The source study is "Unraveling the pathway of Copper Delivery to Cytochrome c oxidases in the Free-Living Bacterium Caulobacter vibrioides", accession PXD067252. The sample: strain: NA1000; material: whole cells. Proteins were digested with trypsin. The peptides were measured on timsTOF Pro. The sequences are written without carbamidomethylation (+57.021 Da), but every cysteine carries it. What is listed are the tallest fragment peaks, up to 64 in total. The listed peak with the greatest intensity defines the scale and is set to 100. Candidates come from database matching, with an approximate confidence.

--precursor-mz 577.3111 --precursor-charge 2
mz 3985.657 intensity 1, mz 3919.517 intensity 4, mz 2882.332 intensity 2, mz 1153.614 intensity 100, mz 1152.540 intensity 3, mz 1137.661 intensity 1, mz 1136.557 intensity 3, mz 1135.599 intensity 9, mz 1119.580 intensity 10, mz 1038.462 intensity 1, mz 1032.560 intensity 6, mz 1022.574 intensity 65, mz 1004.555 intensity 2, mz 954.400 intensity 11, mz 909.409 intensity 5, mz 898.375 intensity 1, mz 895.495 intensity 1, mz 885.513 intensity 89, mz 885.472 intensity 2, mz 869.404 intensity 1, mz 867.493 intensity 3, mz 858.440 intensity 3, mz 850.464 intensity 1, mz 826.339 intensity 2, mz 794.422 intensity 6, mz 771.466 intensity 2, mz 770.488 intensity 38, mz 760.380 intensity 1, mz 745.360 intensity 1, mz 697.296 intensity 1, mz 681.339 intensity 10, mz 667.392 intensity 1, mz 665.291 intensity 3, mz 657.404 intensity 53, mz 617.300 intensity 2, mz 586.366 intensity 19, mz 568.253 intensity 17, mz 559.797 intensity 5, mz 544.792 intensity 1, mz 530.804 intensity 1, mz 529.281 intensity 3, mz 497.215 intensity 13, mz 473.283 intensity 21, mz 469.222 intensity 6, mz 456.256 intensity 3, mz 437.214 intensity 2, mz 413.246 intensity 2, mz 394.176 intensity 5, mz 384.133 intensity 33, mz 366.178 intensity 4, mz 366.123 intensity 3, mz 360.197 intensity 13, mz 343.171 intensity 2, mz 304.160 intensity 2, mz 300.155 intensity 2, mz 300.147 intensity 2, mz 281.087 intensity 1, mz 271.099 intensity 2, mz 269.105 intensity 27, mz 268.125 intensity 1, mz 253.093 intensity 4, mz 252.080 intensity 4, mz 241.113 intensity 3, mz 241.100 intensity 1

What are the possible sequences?
MHDIAILGAGR [secure]

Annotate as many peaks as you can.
[(241.113, "a2"), (253.093, "HD internal"), (269.105, "b2"), (300.155, "DIA internal"), (343.171, "y4-NH3"), (360.197, "y4"), (366.123, "b3-H2O"), (366.178, "HDI internal"), (384.133, "b3"), (437.214, "HDIA internal"), (456.256, "y5-NH3"), (469.222, "a4"), (473.283, "y5"), (497.215, "b4"), (568.253, "b5"), (586.366, "y6"), (657.404, "y7"), (681.339, "b6"), (770.488, "y8"), (794.422, "b7"), (885.513, "y9"), (1004.555, "y10-H2O"), (1022.574, "y10"), (1153.614, "precursor")]